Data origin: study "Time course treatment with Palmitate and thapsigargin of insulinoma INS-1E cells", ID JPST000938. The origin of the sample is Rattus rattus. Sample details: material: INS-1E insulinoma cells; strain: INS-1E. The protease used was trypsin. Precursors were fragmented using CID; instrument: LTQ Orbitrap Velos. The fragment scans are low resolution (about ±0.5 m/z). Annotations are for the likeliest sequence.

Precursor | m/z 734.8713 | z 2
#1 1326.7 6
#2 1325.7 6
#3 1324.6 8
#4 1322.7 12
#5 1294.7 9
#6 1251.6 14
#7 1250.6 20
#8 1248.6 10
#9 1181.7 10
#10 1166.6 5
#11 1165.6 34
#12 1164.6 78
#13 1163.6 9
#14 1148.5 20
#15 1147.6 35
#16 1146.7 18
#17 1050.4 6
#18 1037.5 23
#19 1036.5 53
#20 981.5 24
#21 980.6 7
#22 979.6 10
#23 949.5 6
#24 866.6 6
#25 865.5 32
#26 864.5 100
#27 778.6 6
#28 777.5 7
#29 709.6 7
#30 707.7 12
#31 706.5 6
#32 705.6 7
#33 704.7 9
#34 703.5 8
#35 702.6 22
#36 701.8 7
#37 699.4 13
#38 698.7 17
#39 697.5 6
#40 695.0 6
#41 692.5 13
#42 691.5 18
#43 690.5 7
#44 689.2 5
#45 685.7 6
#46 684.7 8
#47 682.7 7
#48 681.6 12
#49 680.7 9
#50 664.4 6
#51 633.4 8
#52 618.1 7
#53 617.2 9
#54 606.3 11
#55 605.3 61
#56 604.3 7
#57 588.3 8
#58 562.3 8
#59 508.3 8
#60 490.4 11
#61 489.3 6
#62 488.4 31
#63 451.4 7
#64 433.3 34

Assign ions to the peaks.
* 433.3 = b1
* 488.4 = y4
* 489.3 = y4+i
* 490.4 = b2 or y8²⁺
* 588.3 = b3-NH3
* 605.3 = b3
* 606.3 = b3+i
* 664.4 = a4
* 777.5 = y6
* 864.5 = y7
* 865.5 = y7+i
* 979.6 = y8
* 980.6 = y8+i
* 981.5 = b6
* 1036.5 = y9
* 1037.5 = y9+i
* 1163.6 = b8-H2O
* 1164.6 = b8-NH3
* 1165.6 = b8-NH3+i
* 1181.7 = b8
* 1294.7 = b9

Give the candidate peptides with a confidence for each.
[iTRAQ8plex]-QGDSC[Carbamidomethyl]ESIIR (confident, 99%)

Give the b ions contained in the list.
b1, b3, b6, b8 and b9.